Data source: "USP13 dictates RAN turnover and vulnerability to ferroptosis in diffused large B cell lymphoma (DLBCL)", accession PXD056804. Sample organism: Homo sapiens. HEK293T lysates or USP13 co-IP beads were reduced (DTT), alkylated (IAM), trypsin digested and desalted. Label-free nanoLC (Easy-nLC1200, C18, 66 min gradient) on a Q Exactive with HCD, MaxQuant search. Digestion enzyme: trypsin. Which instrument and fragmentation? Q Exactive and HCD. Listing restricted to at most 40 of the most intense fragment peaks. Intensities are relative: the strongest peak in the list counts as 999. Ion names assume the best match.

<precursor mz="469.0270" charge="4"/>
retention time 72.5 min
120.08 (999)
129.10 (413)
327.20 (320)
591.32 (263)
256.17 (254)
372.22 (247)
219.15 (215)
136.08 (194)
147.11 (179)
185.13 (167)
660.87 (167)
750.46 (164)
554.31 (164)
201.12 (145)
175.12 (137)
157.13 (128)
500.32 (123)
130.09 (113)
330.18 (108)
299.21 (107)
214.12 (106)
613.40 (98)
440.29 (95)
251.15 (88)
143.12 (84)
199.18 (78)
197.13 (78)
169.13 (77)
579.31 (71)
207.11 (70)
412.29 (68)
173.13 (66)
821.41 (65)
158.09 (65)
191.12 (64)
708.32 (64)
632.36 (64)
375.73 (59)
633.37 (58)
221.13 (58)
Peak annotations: y(1) (147.11), y(4) (372.22), y(5) (500.32), y(6) (613.40), y(7) (750.46), y(7)²⁺ (375.73), y(10)²⁺ (554.31), y(12)²⁺ (632.36), y(13)²⁺ (660.87), b(2) (185.13), b(3) (256.17), b(4) (327.20), b(5) (440.29), y(1)-H2O (129.10), y(1)-NH3 (130.09), y(2)-NH3 (201.12), a(2) (157.13), a(4) (299.21), a(5) (412.29), AAA internal (214.12), IH internal (251.15)
Rank 1: LAAAILGGVDQ[Deamidated]IHIKPGAK [strong, 95%]
Elemental formula: C85H145N23O24
Calculated mass: 1872.0833 Da
Precursor error: -2.3 ppm
Share of listed intensity explained: 54%
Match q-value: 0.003
Source protein: rRNA 2'-O-methyltransferase fibrillarin (FBL, P22087)
Protein's organism: Homo sapiens
Measured neutral mass: 1872.079 Da
Order not shown by the fragments: L1-A2, G8-V9, D10-I12, P16-A18